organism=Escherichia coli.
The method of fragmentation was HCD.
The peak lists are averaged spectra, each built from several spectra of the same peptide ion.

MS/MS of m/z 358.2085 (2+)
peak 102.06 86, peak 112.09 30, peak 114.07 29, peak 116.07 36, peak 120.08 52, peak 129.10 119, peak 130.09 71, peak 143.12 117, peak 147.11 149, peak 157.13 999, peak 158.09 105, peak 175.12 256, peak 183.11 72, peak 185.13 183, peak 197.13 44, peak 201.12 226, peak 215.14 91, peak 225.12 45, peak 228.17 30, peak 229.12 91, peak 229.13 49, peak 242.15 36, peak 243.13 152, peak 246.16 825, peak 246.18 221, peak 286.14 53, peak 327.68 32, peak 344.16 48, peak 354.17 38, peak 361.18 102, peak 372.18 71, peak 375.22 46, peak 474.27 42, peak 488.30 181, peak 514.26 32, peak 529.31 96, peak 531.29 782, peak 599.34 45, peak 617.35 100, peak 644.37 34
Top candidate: ALGIDAR
Confidence in the match: very strong
Close rivals: n/a
Elemental formula: C30H54N10O10; Calculated mass: 714.4024 Da; Cleavages seen: 6 of 6; Protein match: Purine nucleoside phosphorylase DeoD-type (deoD, P0ABP8); Species: Escherichia coli; Order not fixed by the main ion series: none
Peak identities:
* 157.13 = a2
* 246.16 = y2
* 531.29 = y5
* 175.12 = y1
* 201.12 = internal-ID-CO
* 185.13 = b2
* 158.09 = y1-NH3
* 361.18 = y3
* 229.12 = internal-ID
* 286.14 = internal-GID
* 229.13 = y2-NH3
* 344.16 = y3-NH3
* 474.27 = y4
* 242.15 = b3
* 644.37 = y6
* 514.26 = y5-NH3
* 112.09 = immonium R-NH3